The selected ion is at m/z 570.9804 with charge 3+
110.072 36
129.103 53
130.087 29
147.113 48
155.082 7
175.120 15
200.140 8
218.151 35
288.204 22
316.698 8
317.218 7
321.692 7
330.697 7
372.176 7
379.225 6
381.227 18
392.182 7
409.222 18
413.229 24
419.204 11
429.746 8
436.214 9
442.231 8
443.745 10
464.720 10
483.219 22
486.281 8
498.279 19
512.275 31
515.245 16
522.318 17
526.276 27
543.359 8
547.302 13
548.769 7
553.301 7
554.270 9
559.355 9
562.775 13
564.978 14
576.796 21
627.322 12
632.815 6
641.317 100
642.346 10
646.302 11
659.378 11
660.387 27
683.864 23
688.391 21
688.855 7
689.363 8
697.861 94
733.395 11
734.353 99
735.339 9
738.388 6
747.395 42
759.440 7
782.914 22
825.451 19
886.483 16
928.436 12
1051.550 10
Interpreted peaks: 147.11 (y1) | 218.15 (y2) | 317.22 (y3) | 688.39 (y6) | 825.45 (y7) | 413.23 (y7^2) | 1051.55 (y9) | 526.28 (y9^2) | 419.20 (b3) | 547.30 (b4) | 660.39 (b5) | 330.70 (b5^2) | 379.23 (b6^2) | 886.48 (b7) | 443.75 (b7^2) | 512.28 (b8^2) | 576.80 (b9^2) | 641.32 (b10^2) | 697.86 (b11^2) | 747.40 (b12^2) | 782.91 (b13^2) | 129.10 (y1-H2O) | 130.09 (y1-NH3) | 200.14 (y2-H2O) | 321.69 (b5-H2O^2) | 688.86 (b11-H2O^2) | 738.39 (b12-H2O^2) | 564.98 (precursor-H2O^3) | 372.18 (EEI internal) | 735.34 (PEHEEI internal) | 110.07 (imm(H)) | 689.36 (b11-H2O^2 13C)
Candidate peptides:
#1 FRDKLPEHEEIVAK (prob. 99%)
Modified residues: none; Monoisotopic mass: 1709.9101 Da; Precursor error: +5.4 ppm; Share of listed intensity explained: 62%; Bond coverage: 11 of 13; From protein: Carbamoyl phosphate synthase large chain (carB, Q72FQ1); Position in protein: 412-425; Taxon: Nitratidesulfovibrio vulgaris; Neutral mass: 1709.919 Da; Order not shown by the fragments: F1-D3

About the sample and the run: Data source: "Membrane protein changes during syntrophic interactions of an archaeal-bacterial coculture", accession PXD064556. The study covers Nitratidesulfovibrio vulgaris str. Hildenborough and Methanococcus maripaludis S2. Recorded for this sample: material: whole cells; medium: CCMA medium, anaerobic, 37 °C; time: stationary phase. Proteins were proteolysed with trypsin. Acquired on Orbitrap Exploris 480 with HCD.